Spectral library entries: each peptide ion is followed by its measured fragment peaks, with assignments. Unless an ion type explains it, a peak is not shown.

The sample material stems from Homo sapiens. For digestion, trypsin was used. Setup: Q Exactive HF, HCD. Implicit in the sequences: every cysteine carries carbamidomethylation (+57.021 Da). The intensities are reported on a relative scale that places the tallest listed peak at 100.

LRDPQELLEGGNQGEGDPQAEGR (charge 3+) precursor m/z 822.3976
[175.119,12] (y1);
[232.140,28] (y2);
[329.170,11] (y6++);
[361.183,12] (y3);
[385.219,9] (b3);
[426.733,7] (b7++);
[432.218,13] (y4);
[610.329,11] (b5);
[657.331,100] (y6);
[739.371,26] (b6);
[829.380,29] (y8);
[852.456,29] (b7);
[958.425,11] (y9);
[965.540,22] (b8);
[1015.444,37] (y10);
[1094.584,20] (b9);
[1151.609,8] (b10)
Match probability: 0.99

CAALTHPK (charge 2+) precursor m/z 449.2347
[129.102,28] (y1-H2O);
[130.086,7] (y1-NH3);
[133.043,32] (a1);
[147.113,10] (y1);
[204.080,100] (a2);
[226.155,13] (y2-H2O);
[232.075,37] (b2);
[244.166,57] (y2);
[303.112,35] (b3);
[352.198,10] (LTH internal);
[381.223,15] (y3);
[423.234,20] (ALTH internal);
[440.230,8] (precursor-H2O++);
[440.724,8] (precursor-NH3++);
[482.272,18] (y4);
[595.356,22] (y5);
[666.393,72] (y6);
[737.433,15] (y7)
Match probability: 0.99

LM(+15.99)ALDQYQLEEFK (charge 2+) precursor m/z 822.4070
[120.081,30] (imm(F));
[129.102,33] (y1-H2O);
[130.086,13] (y1-NH3);
[136.076,11] (imm(Y));
[147.113,26] (y1);
[197.129,39] (b2-CH4SO);
[261.127,100] (b2);
[268.166,20] (b3-CH4SO);
[294.181,33] (y2);
[332.164,98] (b3);
[405.213,19] (y3-H2O);
[423.224,12] (y3);
[534.255,10] (y4-H2O);
[552.267,30] (y4);
[665.352,30] (y5);
[790.403,12] (precursor-CH4SO++);
[793.411,18] (y6);
[956.472,31] (y7);
[1067.507,16] (y8-NH3);
[1084.531,22] (y8);
[1199.557,56] (y9);
[1312.642,29] (y10);
[1332.604,9] (b11-H2O);
[1383.679,62] (y11)
Match probability: 0.99